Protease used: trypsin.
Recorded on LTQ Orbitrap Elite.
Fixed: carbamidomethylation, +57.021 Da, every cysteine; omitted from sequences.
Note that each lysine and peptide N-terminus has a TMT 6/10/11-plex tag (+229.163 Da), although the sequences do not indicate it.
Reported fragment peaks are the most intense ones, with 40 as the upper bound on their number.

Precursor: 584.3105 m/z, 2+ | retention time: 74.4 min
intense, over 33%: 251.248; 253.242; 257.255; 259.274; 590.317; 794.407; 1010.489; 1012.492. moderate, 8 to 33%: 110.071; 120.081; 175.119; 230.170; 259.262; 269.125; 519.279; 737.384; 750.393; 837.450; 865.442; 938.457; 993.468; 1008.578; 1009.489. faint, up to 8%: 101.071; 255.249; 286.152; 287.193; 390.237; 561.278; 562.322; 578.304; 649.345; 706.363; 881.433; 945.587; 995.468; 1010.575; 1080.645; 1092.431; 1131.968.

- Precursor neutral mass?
  1166.606 Da, the result of (m/z minus 1.00728) times 2.

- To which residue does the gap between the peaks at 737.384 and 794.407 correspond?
  Observed 57.023, residue mass 57.021, matched to glycine (G).

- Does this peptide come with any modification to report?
  Negative.

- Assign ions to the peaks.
  b6 794.407
b4 590.317
cleaved tag 230.170
y1 175.119
b5 737.384
immonium F 120.081
y7 750.393
b3 519.279
b7 865.442
a7 837.450
b1 287.193
y2-NH3 286.152
a4 562.322
y5-NH3 561.278
immonium Q 101.071
y8 881.433
y6 649.345
y5 578.304
a2 390.237

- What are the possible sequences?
  GMTAFGAQR, 99%

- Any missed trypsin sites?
  No.

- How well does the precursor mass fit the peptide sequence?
  -0.4 ppm, based on a calculated m/z of 584.3107.

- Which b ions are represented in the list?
  b1, b3, b4, b5, b6 and b7.

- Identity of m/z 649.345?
  The peak at m/z 649.345 is the ion y6, which here means the last 6 residues (AFGAQR), charge 1+.